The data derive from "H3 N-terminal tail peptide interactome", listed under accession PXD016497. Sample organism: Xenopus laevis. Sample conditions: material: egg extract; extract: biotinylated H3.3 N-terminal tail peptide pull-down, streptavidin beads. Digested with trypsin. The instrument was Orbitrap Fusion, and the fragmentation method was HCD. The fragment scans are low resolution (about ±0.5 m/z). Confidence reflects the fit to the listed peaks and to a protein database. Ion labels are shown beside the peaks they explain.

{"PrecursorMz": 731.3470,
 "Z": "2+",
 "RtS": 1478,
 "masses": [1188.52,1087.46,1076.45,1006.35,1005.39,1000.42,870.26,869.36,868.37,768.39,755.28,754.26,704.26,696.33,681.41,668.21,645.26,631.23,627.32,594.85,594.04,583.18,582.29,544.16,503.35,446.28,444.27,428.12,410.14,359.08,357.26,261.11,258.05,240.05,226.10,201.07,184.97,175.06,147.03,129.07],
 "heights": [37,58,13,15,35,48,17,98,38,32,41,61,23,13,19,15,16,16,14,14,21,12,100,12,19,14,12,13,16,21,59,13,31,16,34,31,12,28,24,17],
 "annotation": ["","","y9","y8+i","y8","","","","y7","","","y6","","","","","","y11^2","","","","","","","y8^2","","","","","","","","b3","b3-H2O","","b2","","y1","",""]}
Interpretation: AEGQAHNPSFTFR
Probability correct: 99%
Modified residues: none; Formula: C64H92N20O20; Theoretical neutral mass: 1460.6797 Da; Explained intensity: 27%; Bonds covered: 7 of 12; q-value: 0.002; Observed mass: 1460.679 Da